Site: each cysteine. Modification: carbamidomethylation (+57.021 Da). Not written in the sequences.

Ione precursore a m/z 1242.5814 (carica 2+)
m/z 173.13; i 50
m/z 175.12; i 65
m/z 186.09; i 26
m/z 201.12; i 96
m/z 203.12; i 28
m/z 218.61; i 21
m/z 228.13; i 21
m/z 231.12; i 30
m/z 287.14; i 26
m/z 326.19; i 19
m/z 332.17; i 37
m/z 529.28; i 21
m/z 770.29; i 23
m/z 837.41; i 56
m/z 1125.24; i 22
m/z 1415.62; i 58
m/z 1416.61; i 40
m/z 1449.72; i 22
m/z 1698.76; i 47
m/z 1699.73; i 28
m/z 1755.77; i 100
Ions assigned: y1 = 175.12 | y7 = 837.41 | y11 = 1415.62 | y14 = 1698.76 | y15 = 1755.77 | b2 = 201.12 | b3 = 332.17 | a2 = 173.13 | internal AN = 186.09 | internal VM-CO = 203.12 | internal NI = 228.13 | internal VM = 231.12
Putative IDs:
1) TVMVANIGPADWNYDETMSTLR, good, 90%
PTMs: none | Precursor mass error: +0.9 ppm | Explained intensity: 73% | Bonds covered: 7 of 21 | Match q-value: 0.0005 | Organism: Chlamydomonas reinhardtii | Neutral mass: 2483.148 Da | Order taken from the database: T1-V2, V4-I7, P9-D11, W12-D15, E16-L21

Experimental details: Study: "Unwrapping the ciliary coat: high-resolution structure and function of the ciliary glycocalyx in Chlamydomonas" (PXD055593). Organism: Chlamydomonas reinhardtii. Experimental condition: strain: M32; genotype: wild type; material: isolated cilia. enzyme=trypsin. Peptides were fragmented with HCD and the spectra were recorded on Q Exactive HF.